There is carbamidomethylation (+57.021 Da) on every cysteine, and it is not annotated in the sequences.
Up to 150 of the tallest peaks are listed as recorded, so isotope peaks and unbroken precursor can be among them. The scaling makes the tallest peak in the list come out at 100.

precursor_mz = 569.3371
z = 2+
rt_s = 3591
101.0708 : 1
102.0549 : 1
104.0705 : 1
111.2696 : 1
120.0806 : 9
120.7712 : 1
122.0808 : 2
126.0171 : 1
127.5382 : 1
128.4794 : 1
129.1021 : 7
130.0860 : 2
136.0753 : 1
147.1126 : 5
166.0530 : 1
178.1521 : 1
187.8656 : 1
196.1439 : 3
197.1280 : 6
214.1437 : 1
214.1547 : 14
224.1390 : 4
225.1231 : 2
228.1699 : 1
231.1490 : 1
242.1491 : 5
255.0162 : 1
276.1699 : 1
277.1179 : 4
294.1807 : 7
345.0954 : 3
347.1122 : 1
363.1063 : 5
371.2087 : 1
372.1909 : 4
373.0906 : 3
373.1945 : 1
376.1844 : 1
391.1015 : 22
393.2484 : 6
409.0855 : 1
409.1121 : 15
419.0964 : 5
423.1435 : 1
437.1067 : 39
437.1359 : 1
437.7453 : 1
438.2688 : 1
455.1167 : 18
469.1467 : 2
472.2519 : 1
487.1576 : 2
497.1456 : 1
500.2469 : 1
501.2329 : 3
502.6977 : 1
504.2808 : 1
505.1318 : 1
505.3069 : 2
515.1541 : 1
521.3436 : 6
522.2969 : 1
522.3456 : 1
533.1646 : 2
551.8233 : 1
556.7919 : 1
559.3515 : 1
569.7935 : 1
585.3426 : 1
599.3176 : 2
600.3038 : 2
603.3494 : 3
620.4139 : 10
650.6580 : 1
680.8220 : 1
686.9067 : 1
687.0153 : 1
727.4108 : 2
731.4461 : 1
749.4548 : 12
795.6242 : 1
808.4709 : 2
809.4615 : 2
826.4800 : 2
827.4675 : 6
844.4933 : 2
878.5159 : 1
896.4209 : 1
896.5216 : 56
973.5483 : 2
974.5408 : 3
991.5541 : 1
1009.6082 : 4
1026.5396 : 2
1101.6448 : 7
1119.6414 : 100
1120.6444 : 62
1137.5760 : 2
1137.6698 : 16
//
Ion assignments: 147.11 -> y1, 294.18 -> y2, 393.25 -> y3, 521.34 -> y4, 620.41 -> y5, 749.45 -> y6, 896.52 -> y7, 1009.61 -> y8, 505.31 -> y8++, 242.15 -> b2, 844.49 -> b7, 991.55 -> b8, 129.10 -> y1-H2O, 130.09 -> y1-NH3, 276.17 -> y2-H2O, 731.45 -> y6-H2O, 878.52 -> y7-H2O, 224.14 -> b2-H2O, 225.12 -> b2-NH3, 371.21 -> b3-H2O, 372.19 -> b3-NH3, 500.25 -> b4-H2O, 501.23 -> b4-NH3, 599.32 -> b5-H2O, 600.30 -> b5-NH3, 727.41 -> b6-H2O, 826.48 -> b7-H2O, 827.47 -> b7-NH3, 973.55 -> b8-H2O, 974.54 -> b8-NH3, 101.07 -> a1, 214.15 -> a2, 1137.67 -> parent, 376.18 -> int. FEV, 504.28 -> int. FEVK, 102.05 -> immonium E, 120.08 -> immonium F, 373.19 -> b3-NH3 M+1, 522.35 -> y4 M+1
Plausible peptides:
#1 QLFEVKVFK (0.99)
Modifications: none | Theoretical neutral mass: 1136.6594 Da | Share of listed intensity explained: 38% | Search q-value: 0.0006 | Observed mass: 1136.660 Da | Residues whose order the peaks leave open: none

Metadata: In terms of species, the sample is from Homo sapiens. Peptides analyzed as is, no protease digest. Which instrument? Orbitrap Fusion Lumos.